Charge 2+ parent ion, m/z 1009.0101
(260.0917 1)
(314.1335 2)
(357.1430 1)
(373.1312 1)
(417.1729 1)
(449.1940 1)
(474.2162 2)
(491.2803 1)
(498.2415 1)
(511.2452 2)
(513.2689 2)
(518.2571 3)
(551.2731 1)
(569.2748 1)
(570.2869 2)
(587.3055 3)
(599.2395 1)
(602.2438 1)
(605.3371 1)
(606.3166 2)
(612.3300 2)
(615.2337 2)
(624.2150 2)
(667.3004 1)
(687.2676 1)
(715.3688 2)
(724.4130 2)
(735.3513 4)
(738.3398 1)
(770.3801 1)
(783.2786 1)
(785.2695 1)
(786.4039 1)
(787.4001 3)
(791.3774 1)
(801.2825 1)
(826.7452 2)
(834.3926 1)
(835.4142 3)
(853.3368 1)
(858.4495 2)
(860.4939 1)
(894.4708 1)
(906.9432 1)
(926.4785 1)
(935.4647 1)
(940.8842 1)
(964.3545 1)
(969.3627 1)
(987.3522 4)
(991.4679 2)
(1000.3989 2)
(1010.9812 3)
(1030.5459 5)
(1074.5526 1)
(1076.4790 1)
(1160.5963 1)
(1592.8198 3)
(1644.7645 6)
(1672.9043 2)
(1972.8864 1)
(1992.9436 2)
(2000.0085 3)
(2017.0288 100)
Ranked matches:
#1 TEDKLQAASSQLQVEQNK (probable, 90%)
Mods: none
Theoretical neutral mass: 2016.0124 Da
Intensity explained: 53%
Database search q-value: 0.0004
Taxon: Homo sapiens
Peak annotations:
(260.0917 1) (?)
(314.1335 2) (?)
(357.1430 1) (?)
(373.1312 1) (?)
(417.1729 1) (?)
(449.1940 1) (?)
(474.2162 2) (b4)
(491.2803 1) (?)
(498.2415 1) (?)
(511.2452 2) (?)
(513.2689 2) (?)
(518.2571 3) (y4)
(551.2731 1) (?)
(569.2748 1) (?)
(570.2869 2) (b5-NH3)
(587.3055 3) (b5)
(599.2395 1) (?)
(602.2438 1) (?)
(605.3371 1) (?)
(606.3166 2) (?)
(612.3300 2) (?)
(615.2337 2) (?)
(624.2150 2) (?)
(667.3004 1) (?)
(687.2676 1) (?)
(715.3688 2) (b6)
(724.4130 2) (?)
(735.3513 4) (?)
(738.3398 1) (?)
(770.3801 1) (?)
(783.2786 1) (?)
(785.2695 1) (?)
(786.4039 1) (b7)
(787.4001 3) (?)
(791.3774 1) (?)
(801.2825 1) (?)
(826.7452 2) (?)
(834.3926 1) (?)
(835.4142 3) (?)
(853.3368 1) (?)
(858.4495 2) (?)
(860.4939 1) (?)
(894.4708 1) (?)
(906.9432 1) (?)
(926.4785 1) (?)
(935.4647 1) (?)
(940.8842 1) (?)
(964.3545 1) (?)
(969.3627 1) (?)
(987.3522 4) (?)
(991.4679 2) (?)
(1000.3989 2) (?)
(1010.9812 3) (?)
(1030.5459 5) (?)
(1074.5526 1) (?)
(1076.4790 1) (?)
(1160.5963 1) (y10)
(1592.8198 3) (?)
(1644.7645 6) (?)
(1672.9043 2) (?)
(1972.8864 1) (?)
(1992.9436 2) (?)
(2000.0085 3) (?)
(2017.0288 100) (prec)

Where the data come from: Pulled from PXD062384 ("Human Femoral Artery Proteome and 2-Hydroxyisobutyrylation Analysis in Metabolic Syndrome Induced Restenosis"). Sample organism: Homo sapiens. Digestion: trypsin. The mass spectrometer was timsTOF Pro. Fragments with a clear isotope pattern were recalculated as singly charged ions.